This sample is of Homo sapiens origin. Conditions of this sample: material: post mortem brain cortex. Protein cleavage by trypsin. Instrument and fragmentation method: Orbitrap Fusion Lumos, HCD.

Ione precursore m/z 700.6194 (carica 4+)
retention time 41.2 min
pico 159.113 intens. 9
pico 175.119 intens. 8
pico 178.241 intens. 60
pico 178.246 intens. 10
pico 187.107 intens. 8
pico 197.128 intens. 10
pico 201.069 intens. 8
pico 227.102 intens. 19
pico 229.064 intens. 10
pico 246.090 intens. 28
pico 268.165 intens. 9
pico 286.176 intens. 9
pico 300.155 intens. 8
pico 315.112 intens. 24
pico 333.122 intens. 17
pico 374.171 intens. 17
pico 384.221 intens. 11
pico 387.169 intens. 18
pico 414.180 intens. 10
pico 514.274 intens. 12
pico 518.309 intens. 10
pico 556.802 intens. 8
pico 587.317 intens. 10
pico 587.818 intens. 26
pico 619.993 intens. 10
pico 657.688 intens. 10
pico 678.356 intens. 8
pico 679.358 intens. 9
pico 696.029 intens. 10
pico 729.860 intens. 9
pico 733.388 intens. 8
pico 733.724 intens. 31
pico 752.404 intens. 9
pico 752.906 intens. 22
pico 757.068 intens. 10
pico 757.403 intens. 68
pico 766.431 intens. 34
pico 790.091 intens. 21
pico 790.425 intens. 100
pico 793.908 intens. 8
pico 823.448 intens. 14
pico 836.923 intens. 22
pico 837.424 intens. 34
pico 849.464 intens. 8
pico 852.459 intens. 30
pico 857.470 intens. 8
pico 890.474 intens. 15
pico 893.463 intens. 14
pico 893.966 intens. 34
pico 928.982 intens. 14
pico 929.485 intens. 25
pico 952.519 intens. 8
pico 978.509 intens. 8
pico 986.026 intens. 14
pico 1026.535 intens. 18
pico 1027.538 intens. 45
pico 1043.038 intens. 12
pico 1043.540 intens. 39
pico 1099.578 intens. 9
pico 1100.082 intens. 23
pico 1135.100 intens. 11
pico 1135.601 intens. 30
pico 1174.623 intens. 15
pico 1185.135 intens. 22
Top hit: MNSVVALDLAISKETDAFQPHKQTR
Probability correct: 99%
Not ruled out: nothing close
Modifications: none; Theoretical neutral mass: 2798.4385 Da; Mass error: +3.6 ppm; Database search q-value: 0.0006; Precursor neutral mass: 2798.448 Da; Residues the ladder does not order: M1-N2, D8-L9, S12-D16, A17-Q19, P20-T24
Peak annotations: y1 175.119; b2-NH3 229.064; b2 246.090; int SVV-H2O 268.165; int SVV 286.176; int ALD 300.155; b3-H2O 315.112; b3 333.122; b4-H2O 414.180; y9(2+) 556.802; y19(3+) 733.388; y20(3+) 757.068; y6 766.431; y21(3+) 790.091; y14(2+) 836.923; y14(2+) M+1 837.424; y15(2+) 893.463; y16(2+) 928.982; y16(2+) M+1 929.485; y18(2+) 1043.038; y19(2+) 1099.578; y20(2+) 1135.100